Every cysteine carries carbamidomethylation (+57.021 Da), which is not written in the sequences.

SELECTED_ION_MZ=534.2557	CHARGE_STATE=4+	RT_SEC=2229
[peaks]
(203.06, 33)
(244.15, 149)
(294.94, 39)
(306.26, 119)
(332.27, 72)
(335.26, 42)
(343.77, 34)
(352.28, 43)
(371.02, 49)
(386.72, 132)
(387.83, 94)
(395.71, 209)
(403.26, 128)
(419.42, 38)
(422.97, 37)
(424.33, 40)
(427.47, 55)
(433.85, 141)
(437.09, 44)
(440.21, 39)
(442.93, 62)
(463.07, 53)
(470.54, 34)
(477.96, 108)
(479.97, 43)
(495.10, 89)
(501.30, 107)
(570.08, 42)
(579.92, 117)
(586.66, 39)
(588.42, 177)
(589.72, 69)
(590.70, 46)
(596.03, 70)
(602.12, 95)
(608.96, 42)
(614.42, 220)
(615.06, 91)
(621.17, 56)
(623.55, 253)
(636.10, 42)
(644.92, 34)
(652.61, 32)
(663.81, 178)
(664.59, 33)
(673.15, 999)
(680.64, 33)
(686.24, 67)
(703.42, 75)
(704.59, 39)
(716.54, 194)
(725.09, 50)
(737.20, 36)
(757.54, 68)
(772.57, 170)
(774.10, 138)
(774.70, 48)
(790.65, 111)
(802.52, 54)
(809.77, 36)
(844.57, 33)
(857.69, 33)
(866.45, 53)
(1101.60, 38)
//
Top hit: KDPEDTASKGESVSDGQAGQK, 99%
Modifications: none
Elemental formula: C85H140N26O38
Theoretical neutral mass: 2132.9822 Da
Share of listed intensity explained: 52%
Cleavages seen: 12 of 20
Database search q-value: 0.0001
Species: Bos taurus
Assigned peaks: y(3) at 332.27 | y(4) at 403.26 | y(6) at 588.42 | y(7) at 703.42 | y(7)²⁺ at 352.28 | y(8)²⁺ at 395.71 | y(15)²⁺ at 725.09 | b(2) at 244.15 | b(7) at 757.54 | b(8) at 844.57 | b(11)²⁺ at 579.92 | b(12)²⁺ at 623.55 | b(13)²⁺ at 673.15 | b(14)²⁺ at 716.54 | b(15)²⁺ at 774.10 | b(16)²⁺ at 802.52 | b(17)²⁺ at 866.45 | b(12)-H2O²⁺ at 614.42 | y(7)+i at 704.59

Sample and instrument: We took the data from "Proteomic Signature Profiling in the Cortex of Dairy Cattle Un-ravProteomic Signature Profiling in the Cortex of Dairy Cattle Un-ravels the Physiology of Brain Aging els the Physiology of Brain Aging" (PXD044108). Sample species: Bos taurus. Sample conditions: material: brain cortex; health: healthy; treatment: aged (16-24 years). The proteins were cleaved with trypsin. MS instrument: LTQ Orbitrap | fragmentation: CID. Low-resolution MS/MS; allow 0.5 m/z on fragment masses.